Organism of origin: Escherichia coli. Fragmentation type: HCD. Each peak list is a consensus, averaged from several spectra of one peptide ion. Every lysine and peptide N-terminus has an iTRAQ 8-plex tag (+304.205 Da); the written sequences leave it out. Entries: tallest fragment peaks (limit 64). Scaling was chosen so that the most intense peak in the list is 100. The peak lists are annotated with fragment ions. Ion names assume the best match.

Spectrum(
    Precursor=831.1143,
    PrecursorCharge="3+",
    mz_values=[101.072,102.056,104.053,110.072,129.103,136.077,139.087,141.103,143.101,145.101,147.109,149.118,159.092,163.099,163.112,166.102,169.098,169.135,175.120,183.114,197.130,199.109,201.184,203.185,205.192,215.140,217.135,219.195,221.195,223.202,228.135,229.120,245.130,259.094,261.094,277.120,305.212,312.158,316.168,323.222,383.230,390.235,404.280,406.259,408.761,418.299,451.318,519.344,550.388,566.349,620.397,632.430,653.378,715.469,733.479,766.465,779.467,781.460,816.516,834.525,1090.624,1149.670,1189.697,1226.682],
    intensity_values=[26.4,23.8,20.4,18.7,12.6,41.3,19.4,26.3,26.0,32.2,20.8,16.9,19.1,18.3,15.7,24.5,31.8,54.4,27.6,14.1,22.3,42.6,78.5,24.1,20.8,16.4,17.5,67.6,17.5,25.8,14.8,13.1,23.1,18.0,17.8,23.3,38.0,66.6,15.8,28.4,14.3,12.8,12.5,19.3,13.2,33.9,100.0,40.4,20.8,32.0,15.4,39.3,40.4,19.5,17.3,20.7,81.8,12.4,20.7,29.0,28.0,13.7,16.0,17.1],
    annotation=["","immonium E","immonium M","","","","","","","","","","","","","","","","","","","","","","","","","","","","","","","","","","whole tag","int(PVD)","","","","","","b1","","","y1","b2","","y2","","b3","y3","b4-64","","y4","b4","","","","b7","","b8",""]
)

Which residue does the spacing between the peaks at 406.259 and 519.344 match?
They sit 113.085 apart, and that matches leucine or isoleucine (L/I) (residue mass 113.084).

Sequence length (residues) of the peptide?
Residue count: 16.

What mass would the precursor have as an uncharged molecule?
First m/z − 1.00728, then × 3: 2490.321 Da.

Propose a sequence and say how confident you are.
TIIM[Oxidation]PVDVFEMELSDK (99%)